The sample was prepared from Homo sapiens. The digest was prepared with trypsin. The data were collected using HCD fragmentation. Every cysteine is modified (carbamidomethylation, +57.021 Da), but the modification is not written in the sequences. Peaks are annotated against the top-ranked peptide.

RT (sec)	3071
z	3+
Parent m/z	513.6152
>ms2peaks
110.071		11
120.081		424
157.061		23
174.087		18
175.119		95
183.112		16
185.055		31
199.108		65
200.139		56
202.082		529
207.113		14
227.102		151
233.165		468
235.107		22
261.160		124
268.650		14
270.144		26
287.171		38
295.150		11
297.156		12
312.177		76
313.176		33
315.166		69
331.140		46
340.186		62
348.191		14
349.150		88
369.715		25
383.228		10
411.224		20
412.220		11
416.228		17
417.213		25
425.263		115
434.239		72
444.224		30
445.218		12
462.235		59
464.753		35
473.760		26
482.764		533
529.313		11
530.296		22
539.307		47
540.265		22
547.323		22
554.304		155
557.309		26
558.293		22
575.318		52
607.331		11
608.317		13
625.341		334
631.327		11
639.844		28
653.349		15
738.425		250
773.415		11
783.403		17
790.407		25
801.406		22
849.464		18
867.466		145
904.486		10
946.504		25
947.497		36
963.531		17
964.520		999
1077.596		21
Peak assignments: {"964.520": "y8", "482.764": "y8++", "202.082": "SN internal", "233.165": "a2", "120.081": "imm. F", "625.341": "y5", "738.425": "y6", "554.304": "y4", "227.102": "PE internal", "867.466": "y7", "261.160": "b2", "425.263": "y3", "175.119": "y1", "349.150": "FSN internal", "312.177": "y2", "434.239": "y7++", "315.166": "SNI internal", "199.108": "PE-CO internal", "340.186": "IPE internal", "462.235": "b4", "575.318": "b5", "539.307": "y9++", "331.140": "FSN-H2O internal", "947.497": "y8-NH3", "313.176": "y5++", "444.224": "b4-H2O", "639.844": "y11++", "473.760": "y8-H2O++", "557.309": "b5-H2O", "369.715": "y6++", "946.504": "y8-H2O", "547.323": "a5", "235.107": "FS internal", "558.293": "b5-NH3", "540.265": "PEIAQ(deam) internal", "530.296": "y9-H2O++", "801.406": "b7", "1077.596": "y9", "411.224": "PEIA internal", "849.464": "y7-H2O", "174.087": "SN-CO internal", "783.403": "b7-H2O", "653.349": "PEIAQ(deam)L internal", "207.113": "FS-CO internal", "348.191": "b3", "608.317": "y5-NH3", "297.156": "SNI-H2O internal", "631.327": "y11-NH3++", "110.071": "imm. H", "295.150": "y2-NH3", "412.220": "SNIP internal", "773.415": "a7"}
Proposed peptide: LFSNIPEIAQ(deam)LHR
Match confidence: confident, 99%
Mods: deamidation on Q10
Calculated mass: 1537.8253 Da
Precursor error: -1.0 ppm
Bond coverage: 11 of 12
Protein: Pleckstrin homology domain-containing family G member 5 (PLEKHG5, O94827)
Residues: 383-395
Organism: Homo sapiens
Observed mass: 1537.824 Da